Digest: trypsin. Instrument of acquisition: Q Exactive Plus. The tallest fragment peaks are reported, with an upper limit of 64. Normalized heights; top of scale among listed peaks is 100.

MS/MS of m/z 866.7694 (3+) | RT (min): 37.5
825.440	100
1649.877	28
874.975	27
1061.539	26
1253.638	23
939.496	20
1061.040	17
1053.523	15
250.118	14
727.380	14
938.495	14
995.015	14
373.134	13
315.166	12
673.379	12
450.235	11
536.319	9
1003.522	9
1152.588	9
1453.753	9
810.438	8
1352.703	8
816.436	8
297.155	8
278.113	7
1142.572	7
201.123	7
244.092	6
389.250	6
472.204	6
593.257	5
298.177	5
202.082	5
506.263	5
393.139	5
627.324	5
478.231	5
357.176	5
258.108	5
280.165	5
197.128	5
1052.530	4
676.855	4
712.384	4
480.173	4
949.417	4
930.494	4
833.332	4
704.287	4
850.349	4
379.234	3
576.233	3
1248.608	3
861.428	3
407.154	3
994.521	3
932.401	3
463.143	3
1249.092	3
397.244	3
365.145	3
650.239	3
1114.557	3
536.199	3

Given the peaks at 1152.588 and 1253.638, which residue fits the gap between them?
A gap of 101.050 fits threonine (T), residue mass 101.048.

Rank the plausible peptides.
LSNYDQEVPVTVTVDQHHFTIR
ID confidence: 0.99
Next best: none found

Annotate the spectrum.
197.13 [VP internal], 201.12 [b2+], 202.08 [SN internal], 244.09 [DQ internal], 250.12 [NY-CO internal], 258.11 [QE internal], 278.11 [NY internal], 280.17 [PVT-H2O internal], 297.16 [b3-H2O+], 298.18 [PVT internal], 315.17 [b3+], 357.18 [QEV internal], 365.15 [SNY internal], 373.13 [DQE internal], 389.25 [y3+], 393.14 [NYD internal], 397.24 [VPVT internal], 407.15 [YDQ internal], 450.24 [a4+], 472.20 [DQEV internal], 478.23 [b4+], 480.17 [SNYD internal], 536.20 [YDQE internal], 536.32 [y4+], 576.23 [b5-NH3+], 593.26 [b5+], 627.32 [y10++], 673.38 [y5+], 676.86 [y11++], 704.29 [b6-NH3+], 727.38 [y12++], 810.44 [y6+], 816.44 [y14-H2O++], 825.44 [y14++], 833.33 [b7-NH3+], 850.35 [b7+], 874.98 [y15++], 930.49 [y16-H2O++], 932.40 [b8-NH3+], 938.50 [y7+], 939.50 [y16++], 949.42 [b8+], 994.52 [y17-H2O++], 995.02 [y17-NH3++], 1003.52 [y17++], 1052.53 [y18-NH3++], 1053.52 [y8+], 1061.04 [y18++], 1061.54 [y18++ iso1], 1142.57 [y19++], 1152.59 [y9+], 1253.64 [y10+], 1352.70 [y11+], 1453.75 [y12+], 1649.88 [y14+]

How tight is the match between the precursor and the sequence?
m/z calculated: 866.7697. Resulting error: -0.4 ppm.

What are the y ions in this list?
y3, y4, y5, y6, y7, y8, y9, y10, y11, y12, y14, y15, y16, y17, y18 and y19.